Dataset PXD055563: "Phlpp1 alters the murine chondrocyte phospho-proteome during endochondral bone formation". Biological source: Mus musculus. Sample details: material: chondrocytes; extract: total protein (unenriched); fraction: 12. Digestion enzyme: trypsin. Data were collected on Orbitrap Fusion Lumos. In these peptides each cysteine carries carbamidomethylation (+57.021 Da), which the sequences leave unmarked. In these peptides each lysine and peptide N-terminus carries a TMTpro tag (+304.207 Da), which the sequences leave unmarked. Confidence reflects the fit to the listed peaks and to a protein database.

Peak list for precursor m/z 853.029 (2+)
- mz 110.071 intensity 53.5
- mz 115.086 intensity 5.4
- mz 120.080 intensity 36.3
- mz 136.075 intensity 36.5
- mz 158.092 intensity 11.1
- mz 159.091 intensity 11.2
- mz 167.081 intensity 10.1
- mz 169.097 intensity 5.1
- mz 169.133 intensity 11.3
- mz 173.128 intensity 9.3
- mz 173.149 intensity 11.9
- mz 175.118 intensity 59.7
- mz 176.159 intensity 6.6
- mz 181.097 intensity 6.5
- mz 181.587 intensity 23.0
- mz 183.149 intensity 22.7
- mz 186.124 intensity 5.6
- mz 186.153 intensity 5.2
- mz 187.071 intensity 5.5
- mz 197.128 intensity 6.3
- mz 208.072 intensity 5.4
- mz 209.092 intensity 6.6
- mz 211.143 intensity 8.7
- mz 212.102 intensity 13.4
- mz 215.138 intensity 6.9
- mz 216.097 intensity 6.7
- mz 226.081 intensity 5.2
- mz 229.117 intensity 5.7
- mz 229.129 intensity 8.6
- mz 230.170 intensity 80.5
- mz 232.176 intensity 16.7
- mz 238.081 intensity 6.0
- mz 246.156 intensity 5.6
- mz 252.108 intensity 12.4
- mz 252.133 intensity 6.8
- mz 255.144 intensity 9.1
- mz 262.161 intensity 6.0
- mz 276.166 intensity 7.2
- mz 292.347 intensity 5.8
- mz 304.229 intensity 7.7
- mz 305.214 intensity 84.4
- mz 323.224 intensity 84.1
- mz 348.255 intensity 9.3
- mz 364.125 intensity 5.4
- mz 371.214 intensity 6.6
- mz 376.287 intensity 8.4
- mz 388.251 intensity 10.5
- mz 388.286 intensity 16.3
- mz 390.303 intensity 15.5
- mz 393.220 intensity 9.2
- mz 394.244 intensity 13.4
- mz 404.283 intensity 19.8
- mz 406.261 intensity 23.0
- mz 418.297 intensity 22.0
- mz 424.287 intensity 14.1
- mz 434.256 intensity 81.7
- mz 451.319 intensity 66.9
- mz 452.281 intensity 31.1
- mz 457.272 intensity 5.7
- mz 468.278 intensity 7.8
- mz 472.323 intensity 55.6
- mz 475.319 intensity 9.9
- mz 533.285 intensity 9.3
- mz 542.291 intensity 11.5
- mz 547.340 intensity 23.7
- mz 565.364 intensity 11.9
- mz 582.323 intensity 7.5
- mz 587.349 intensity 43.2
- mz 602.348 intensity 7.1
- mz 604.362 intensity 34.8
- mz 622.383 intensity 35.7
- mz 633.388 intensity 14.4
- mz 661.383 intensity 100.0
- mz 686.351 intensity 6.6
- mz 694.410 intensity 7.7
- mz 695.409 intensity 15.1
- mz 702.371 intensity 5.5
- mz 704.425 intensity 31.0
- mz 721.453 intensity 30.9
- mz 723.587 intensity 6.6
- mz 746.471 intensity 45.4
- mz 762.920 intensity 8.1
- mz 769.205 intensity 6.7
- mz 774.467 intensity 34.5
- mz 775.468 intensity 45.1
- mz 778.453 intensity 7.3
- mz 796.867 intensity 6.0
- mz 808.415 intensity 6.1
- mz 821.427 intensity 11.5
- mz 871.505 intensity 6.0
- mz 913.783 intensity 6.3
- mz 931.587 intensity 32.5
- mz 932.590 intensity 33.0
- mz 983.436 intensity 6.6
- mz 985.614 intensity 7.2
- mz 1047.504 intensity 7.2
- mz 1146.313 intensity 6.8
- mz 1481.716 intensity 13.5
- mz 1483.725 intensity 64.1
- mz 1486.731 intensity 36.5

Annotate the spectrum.
mz,ion
305.214,tag ion
406.261,a1
434.256,b1
451.319,y1
547.340,b2
565.364,y2
604.362,b3
622.383,y3
633.388,a4
661.383,b4
704.425,y4-NH3
721.453,y4
746.471,a5
774.467,b5
931.587,y6
932.590,y6 isotope

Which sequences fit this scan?
- ELGGIPIVGNK, probability 99%